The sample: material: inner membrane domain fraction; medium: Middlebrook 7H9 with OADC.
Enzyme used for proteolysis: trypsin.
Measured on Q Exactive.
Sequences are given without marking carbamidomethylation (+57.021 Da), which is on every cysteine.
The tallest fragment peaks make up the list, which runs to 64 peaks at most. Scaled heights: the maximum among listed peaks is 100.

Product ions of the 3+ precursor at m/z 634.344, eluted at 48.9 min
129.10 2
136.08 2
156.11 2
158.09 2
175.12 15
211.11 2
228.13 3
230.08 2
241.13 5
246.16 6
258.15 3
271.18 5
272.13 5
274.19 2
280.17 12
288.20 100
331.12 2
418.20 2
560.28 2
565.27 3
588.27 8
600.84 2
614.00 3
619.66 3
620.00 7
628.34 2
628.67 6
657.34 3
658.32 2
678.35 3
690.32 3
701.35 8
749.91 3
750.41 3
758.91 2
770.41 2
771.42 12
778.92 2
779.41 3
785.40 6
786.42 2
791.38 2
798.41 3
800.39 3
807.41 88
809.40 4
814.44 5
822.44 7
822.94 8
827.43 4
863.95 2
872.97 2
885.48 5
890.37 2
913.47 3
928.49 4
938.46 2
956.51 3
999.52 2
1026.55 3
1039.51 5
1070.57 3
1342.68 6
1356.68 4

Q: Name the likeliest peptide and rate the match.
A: TRSNEILAATGIDRDLR, probability 0.99

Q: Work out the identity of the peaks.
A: 288.20 (y2); 807.41 (b15++); 175.12 (y1); 280.17 (y4++); 701.35 (b6); 588.27 (b5); 822.94 (y15++ 13C); 822.44 (y15++); 1342.68 (b13); 628.67 (prec-NH3+++); 241.13 (b2-NH3); 814.44 (b7); 271.18 (y2-NH3); 272.13 (internal-DR); 885.48 (b8); 928.49 (y8-NH3); 827.43 (y7-NH3); 798.41 (b15-H2O++); 750.41 (b14++ 13C); 779.41 (y14++ 13C); 956.51 (b9); 258.15 (b2); 749.91 (b14++); 1070.57 (y10-NH3); 600.84 (y11++); 158.09 (y1-NH3); 331.12 (internal-SNE); 999.52 (y9-NH3); 770.41 (y6-NH3); 863.95 (b16++); 628.34 (prec-H2O+++); 778.92 (y14++); 560.28 (a5)

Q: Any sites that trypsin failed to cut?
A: 2, namely after R2 and R14.

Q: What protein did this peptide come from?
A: Small ribosomal subunit protein uS13 (rpsM, P9WH61), residues 28 to 44.